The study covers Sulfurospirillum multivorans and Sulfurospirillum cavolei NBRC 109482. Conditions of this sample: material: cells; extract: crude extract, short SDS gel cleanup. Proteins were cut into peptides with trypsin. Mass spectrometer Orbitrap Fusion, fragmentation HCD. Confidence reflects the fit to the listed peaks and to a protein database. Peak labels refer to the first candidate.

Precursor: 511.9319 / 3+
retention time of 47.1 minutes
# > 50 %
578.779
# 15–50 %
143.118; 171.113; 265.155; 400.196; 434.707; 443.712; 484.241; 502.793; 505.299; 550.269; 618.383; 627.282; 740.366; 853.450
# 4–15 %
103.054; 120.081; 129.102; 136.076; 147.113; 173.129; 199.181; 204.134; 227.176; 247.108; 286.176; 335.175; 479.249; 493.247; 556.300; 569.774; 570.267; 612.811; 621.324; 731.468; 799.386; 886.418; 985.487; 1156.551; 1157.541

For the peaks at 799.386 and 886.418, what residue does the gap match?
The step is 87.032; serine (S) has residue mass 87.032 and matches it.

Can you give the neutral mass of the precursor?
The expression (m/z − 1.00728) × 3 evaluates to 1532.774 Da.

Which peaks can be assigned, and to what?
- y2, 265.16
- b4, 556.30
- b6, 799.39
- b6^2, 400.20
- b7, 886.42
- b7^2, 443.71
- b8, 985.49
- b8^2, 493.25
- b9^2, 550.27
- b10, 1156.55
- b10^2, 578.78
- b2-NH3^2, 120.08
- b7-H2O^2, 434.71
- b8-H2O^2, 484.24
- b10-H2O^2, 569.77
- b10-NH3^2, 570.27
- imm. Y, 136.08

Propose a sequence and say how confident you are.
RVYHNESVNGLFV (prob. 0.99)
Apparently also in the isolation window: AVLLYEMGK, charge 2, m/z 512.28; its peaks: y1 147.11, b2 171.11, y2 204.13, y3 335.18, y5 627.28, y6 740.37, y7 853.45